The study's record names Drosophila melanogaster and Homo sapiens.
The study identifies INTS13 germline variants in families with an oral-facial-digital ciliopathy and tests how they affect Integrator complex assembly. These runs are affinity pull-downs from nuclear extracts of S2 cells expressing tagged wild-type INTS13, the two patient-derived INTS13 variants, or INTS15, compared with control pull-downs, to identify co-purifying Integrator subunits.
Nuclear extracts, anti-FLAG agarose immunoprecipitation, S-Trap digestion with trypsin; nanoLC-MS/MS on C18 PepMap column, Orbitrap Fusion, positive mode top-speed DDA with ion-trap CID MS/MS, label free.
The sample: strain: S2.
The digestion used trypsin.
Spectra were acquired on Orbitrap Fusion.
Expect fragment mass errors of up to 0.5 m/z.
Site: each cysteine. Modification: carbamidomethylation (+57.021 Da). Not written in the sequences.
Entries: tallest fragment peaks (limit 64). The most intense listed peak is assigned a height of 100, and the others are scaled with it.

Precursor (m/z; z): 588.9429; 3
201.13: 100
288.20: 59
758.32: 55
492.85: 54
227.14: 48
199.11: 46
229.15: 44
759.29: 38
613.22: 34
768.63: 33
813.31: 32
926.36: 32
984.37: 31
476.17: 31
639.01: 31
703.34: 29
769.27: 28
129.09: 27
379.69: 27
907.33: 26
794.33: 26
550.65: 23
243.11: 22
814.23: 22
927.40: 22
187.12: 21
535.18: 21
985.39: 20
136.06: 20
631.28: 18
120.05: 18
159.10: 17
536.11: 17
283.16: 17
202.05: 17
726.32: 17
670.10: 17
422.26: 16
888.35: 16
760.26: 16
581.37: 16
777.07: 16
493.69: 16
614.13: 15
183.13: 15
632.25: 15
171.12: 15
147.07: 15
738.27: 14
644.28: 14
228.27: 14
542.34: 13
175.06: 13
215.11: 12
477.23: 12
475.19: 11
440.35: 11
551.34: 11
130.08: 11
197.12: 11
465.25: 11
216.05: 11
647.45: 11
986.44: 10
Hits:
1) DIMEDCIEDKLDLR	high, 99%
Mods: only the fixed ones
Elemental formula: C72H121N19O28S2
Theoretical neutral mass: 1763.8070 Da
Precursor error: -0.1 ppm
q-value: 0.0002
Source protein: Protein ROP (Rop, Q07327)
Residues: 492-505
Measured neutral mass: 1763.807 Da
Matched peaks:
175.06	y1
288.20	y2
644.28	y5
888.35	y7
581.37	y9²⁺
639.01	y10²⁺
703.34	y11²⁺
768.63	y12²⁺
229.15	b2
201.13	a2